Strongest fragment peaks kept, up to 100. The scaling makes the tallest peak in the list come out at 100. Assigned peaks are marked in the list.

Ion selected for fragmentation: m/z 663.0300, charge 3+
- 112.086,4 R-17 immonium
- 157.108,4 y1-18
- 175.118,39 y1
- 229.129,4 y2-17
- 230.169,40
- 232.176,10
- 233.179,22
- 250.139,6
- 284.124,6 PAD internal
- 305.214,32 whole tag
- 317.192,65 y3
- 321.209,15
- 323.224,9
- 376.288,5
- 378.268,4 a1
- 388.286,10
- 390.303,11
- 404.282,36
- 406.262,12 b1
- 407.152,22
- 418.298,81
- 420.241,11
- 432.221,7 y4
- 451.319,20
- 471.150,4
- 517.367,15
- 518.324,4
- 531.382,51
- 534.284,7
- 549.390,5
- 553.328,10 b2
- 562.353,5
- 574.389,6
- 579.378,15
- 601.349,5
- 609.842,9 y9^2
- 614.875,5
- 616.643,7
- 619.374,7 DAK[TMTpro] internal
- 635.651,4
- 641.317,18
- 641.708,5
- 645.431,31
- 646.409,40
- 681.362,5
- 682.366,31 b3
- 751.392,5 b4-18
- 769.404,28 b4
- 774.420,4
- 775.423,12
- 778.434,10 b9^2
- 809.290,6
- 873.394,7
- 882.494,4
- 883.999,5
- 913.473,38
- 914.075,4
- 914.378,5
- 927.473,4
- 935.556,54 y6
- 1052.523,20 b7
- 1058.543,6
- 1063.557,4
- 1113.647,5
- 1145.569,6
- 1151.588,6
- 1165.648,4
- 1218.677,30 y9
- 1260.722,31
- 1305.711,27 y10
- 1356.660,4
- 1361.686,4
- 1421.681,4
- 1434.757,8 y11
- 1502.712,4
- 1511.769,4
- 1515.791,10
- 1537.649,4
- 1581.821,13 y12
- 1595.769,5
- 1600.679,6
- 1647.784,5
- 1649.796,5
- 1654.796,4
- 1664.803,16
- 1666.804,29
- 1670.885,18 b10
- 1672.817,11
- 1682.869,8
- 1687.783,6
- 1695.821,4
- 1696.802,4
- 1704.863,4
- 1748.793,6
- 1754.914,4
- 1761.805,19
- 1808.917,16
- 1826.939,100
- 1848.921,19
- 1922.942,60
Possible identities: {"[TMTpro]-TFESPADAK[TMTpro]DAAR": "99%"}
Neutral mass: 1986.068 Da | Order not fixed by the main ion series: P5-D7, A8-K9

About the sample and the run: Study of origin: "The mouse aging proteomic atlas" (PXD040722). Origin (species): Mus musculus. Sample conditions: strain: C57BL/6J; genotype: wild type; mixed in run: ages 6, 15, 24 and 30 months. The peptides come from proteins digested with trypsin. Acquired on Orbitrap Fusion Lumos.